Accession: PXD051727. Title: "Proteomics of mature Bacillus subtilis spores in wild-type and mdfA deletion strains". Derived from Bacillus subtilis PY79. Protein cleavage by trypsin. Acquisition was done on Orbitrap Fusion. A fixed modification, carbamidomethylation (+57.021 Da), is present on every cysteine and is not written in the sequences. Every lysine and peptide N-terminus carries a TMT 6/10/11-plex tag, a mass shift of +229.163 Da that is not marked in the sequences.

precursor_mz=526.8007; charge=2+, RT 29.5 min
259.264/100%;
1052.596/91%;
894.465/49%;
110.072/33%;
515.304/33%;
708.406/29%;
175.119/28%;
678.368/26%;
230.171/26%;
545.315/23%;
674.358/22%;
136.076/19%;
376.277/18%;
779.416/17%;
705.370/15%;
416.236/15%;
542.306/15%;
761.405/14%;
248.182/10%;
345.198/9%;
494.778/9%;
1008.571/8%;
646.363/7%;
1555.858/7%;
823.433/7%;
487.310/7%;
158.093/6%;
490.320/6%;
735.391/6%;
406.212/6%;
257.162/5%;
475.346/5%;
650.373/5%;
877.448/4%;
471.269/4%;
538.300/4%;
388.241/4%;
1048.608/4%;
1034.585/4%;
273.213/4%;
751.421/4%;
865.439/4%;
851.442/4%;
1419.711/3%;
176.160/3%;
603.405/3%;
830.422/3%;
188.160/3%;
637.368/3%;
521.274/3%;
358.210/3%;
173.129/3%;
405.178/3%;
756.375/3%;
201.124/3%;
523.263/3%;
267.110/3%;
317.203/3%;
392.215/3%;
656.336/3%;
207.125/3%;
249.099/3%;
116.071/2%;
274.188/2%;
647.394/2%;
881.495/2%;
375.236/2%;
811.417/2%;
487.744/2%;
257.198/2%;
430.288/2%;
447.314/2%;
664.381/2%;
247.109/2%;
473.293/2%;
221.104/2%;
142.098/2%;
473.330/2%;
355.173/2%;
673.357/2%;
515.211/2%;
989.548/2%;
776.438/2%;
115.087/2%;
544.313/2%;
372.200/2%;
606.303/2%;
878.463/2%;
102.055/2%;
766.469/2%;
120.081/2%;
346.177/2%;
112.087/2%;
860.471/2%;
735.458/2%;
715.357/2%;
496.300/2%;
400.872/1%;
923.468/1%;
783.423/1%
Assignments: 175.119: y_1; 274.188: y_2; 375.236: y_3; 538.300: y_4; 637.368: y_5; 708.406: y_6; 345.198: b_1; 416.236: b_2; 515.304: b_3; 678.368: b_4; 779.416: b_5; 158.093: y_1-NH3; 257.162: y_2-NH3; 358.210: y_3-NH3; 521.274: y_4-NH3; 761.405: b_5-H2O; 860.471: b_6-H2O; 317.203: a_1; 388.241: a_2; 487.310: a_3; 650.373: a_4; 751.421: a_5; 1052.596: p; 112.087: immonium R-NH3; 136.076: immonium Y; 230.171: tag ion
Top candidate: DAVYTVR [high]
Modified residues: only the fixed ones
Mass error: +0.3 ppm
Share of listed intensity explained: 43%
Bond coverage: 6 of 6
Taxon: Bacillus subtilis
Neutral mass: 1051.587 Da
Stretches of unproven order: none
Apparently also in the isolation window: SLDEHYAVNM[Oxidation]R, 3+, precursor 527.26. Ions: 430.288: b_2; 545.315: b_3; 606.303: y_5; 674.358: b_4; 811.417: b_5